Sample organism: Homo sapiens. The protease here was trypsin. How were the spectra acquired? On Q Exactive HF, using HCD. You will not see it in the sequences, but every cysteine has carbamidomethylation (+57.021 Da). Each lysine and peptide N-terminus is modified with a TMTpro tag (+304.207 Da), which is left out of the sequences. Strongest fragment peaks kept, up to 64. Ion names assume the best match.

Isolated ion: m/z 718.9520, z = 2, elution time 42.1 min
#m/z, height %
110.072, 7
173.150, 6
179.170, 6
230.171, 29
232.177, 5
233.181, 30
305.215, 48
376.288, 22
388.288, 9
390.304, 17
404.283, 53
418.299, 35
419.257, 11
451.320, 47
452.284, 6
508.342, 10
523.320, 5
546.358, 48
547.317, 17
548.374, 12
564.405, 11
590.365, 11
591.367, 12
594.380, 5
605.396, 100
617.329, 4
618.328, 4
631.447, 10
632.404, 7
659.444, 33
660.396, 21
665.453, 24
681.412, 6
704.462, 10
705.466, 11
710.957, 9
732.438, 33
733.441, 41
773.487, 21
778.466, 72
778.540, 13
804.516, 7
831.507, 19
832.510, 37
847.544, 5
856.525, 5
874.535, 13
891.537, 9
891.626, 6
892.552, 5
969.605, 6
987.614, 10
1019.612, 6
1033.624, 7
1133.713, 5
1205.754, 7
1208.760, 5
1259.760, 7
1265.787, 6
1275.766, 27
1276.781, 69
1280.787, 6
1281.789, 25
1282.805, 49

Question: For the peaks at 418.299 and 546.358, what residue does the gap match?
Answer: Taking the difference yields 128.059, in agreement with glutamine (Q), residue mass 128.059.

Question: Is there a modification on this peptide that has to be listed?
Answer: Modified: yes (methylation on E6).

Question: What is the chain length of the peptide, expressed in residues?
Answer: The peptide is 7 residues long.

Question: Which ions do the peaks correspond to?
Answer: 778.47 = y4; 305.22 = tag ion; 546.36 = b2; 451.32 = y1; 418.30 = b1; 659.44 = b3; 390.30 = a1; 631.45 = a3; 1019.61 = y6; 681.41 = y3; 594.38 = y2

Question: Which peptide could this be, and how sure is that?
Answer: IQLPSE[Methyl]K (prob. 90%)

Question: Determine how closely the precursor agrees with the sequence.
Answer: The deviation from the calculated m/z of 718.9521 is -0.1 ppm.

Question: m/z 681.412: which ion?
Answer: m/z 681.412 is due to y3, that is, the last 3 residues (SEK), charge 1+.

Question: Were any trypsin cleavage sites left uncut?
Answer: No site was missed.

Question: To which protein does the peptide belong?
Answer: Gamma-aminobutyric acid receptor-associated protein-like 2 (GABARAPL2, P60520), residues 68 to 74.